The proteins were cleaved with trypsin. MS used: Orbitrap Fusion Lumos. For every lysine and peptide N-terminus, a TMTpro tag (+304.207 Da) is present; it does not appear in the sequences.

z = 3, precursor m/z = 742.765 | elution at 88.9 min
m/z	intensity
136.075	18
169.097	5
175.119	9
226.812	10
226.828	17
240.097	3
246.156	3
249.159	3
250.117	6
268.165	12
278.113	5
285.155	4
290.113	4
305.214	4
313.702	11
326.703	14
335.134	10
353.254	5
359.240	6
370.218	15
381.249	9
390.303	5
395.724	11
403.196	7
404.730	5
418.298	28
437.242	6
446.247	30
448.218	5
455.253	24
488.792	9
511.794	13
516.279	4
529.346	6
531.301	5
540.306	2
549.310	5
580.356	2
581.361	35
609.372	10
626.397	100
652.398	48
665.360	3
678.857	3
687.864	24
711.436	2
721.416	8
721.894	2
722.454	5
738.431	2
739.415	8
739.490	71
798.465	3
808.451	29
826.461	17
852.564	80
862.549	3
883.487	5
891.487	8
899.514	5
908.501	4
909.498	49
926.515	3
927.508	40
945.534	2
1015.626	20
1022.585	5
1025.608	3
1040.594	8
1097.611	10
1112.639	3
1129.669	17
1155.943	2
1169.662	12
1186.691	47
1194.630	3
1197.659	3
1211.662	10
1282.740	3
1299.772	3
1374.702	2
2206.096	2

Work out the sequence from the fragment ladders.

Precursor (3+) at m/z 742.765: neutral mass 2225.273 Da.

y series, read from the C-terminus, beginning at water plus a proton (19.018):
y1 175.119: +156.101 = R
y2 246.156: +71.037 = A
y3 359.240: +113.084 = L/I
y5 529.346: +170.106 = a mass that would fit A + V, or G + L/I
y6 626.397: +97.051 = P
y8 852.564: +226.167 = perhaps L/I + L/I
y9 1015.626: +163.062 = Y
y10 1129.669: +114.043 = N
y11 1186.691: +57.022 = G
y12 1299.772: +113.081 = L/I
Mass difference, last y ion to MH+: 926.51 = a gap, left open

b fragments, read from the N-terminus, starting with one proton (1.007):
b1 418.298: +417.291 = L/I with the terminal +304.21
b2 581.361: +163.063 = Y
b3 652.398: +71.037 = A
b5 826.461: +174.063 = a mass that would fit A + C, or S + S
b6 927.508: +101.047 = T
b7 1040.594: +113.086 = L/I
b8 1097.611: +57.017 = G
b9 1211.662: +114.051 = N

The steps fix LYA[174.063]TLGNY[226.167]P[170.106]LAR, where a mass stands for residues that they leave open. Mass does not tell L from I, so L stands for either.

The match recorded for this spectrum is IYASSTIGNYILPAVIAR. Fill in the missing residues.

The gap of 174.063 is SS, calculated 174.064.
The gap of 226.167 is IL, calculated 226.168.
The gap of 170.106 is AV, calculated 170.106.
Whole peptide: calculated 2225.274 Da, measured 2225.273.

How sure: very strong
Peak annotations:
ion	m/z
y1 +R	175.119
y2 +A	246.156
y3 +I	359.240
y5 +AV	529.346
y6 +P	626.397
y6^2+	313.702
y8 +IL	852.564
y9 +Y	1015.626
y10 +N	1129.669
y11 +G	1186.691
y12 +I	1299.772
y16^3+	549.310
b1 +I	418.298
b2 +Y	581.361
b3 +A	652.398
b5 +SS	826.461
b6 +T	927.508
b7 +I	1040.594
b8 +G	1097.611
b9 +N	1211.662
y6-17	609.372
y7-17	722.454
y10-17	1112.639
y11-17	1169.662
y12-17	1282.740
b4-18	721.416
b5-18	808.451
b6-18	909.498
b7-18	1022.585
b9-17	1194.630
a1	390.303
a5	798.465
a6	899.514
int(PA)	169.097
int(NY-28)	250.117
int(PAV)	268.165
int(NY)	278.113
int(IGN)	285.155
int(GNY)	335.134
int(LPAV)	381.249
int(IGNY)	448.218
immonium Y	136.075
whole tag	305.214